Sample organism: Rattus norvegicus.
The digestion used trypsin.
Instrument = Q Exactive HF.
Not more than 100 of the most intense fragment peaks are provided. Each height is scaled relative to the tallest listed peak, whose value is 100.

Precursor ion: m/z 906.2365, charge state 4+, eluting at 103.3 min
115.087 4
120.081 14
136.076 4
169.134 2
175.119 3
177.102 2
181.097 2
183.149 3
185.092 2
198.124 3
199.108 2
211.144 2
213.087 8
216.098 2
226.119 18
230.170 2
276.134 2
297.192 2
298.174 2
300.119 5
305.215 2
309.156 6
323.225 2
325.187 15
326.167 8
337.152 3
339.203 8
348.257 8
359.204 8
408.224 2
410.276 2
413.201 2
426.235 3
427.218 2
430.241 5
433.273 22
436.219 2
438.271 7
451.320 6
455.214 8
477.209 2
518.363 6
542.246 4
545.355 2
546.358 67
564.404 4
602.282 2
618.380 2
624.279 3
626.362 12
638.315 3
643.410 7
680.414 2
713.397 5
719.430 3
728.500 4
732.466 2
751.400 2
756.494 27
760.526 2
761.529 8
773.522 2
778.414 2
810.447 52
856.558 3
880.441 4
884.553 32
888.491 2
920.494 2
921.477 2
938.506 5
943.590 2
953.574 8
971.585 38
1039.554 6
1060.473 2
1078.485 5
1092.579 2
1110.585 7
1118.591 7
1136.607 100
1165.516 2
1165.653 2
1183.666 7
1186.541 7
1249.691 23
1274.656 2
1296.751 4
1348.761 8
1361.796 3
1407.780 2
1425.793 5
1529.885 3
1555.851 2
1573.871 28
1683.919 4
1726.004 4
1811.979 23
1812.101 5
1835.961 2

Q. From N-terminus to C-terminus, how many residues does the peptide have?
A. It contains 31 residues.

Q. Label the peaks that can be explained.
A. 120.081 Imm-F; 175.119 y1; 181.097 PT-H2O internal; 183.149 IP-CO internal; 185.092 SP internal; 198.124 QP-CO internal; 199.108 PT internal; 211.144 IP internal; 213.087 PD internal; 216.098 QS internal; 226.119 QP internal; 276.134 FQ internal; 300.119 SPD internal; 305.215 cleaved tag; 325.187 PQV internal; 339.203 PLQ internal; 359.204 y3; 413.201 SPDL internal; 426.235 PLQS internal; 430.241 y4; 433.273 b1; 438.271 PQVL internal; 455.214 PDLE internal; 518.363 a2; 546.358 b2; 602.282 PDLEF internal; 626.362 y6; 638.315 PLQSPD internal; 643.410 b3; 713.397 y7; 728.500 a4; 756.494 b4; 810.447 y8; 856.558 a5; 884.553 b5; 920.494 y9-H2O; 921.477 y9-NH3; 938.506 y9; 943.590 a6; 953.574 b6-H2O; 971.585 b6; 1039.554 y10; 1118.591 y11-H2O; 1136.607 y11; 1165.653 b8-H2O; 1183.666 b8; 1249.691 y12; 1296.751 b9; 1348.761 y13; 1407.780 b10-H2O; 1425.793 b10; 1573.871 y15; 1683.919 y16-H2O

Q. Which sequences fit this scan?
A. (+304.21)-QIPLQSPDLEFGSGFQPQVLPTQPSPVAPSR
How sure: high
Other possibilities: n/a

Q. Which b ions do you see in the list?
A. b1, b2, b3, b4, b5, b6, b8, b9 and b10.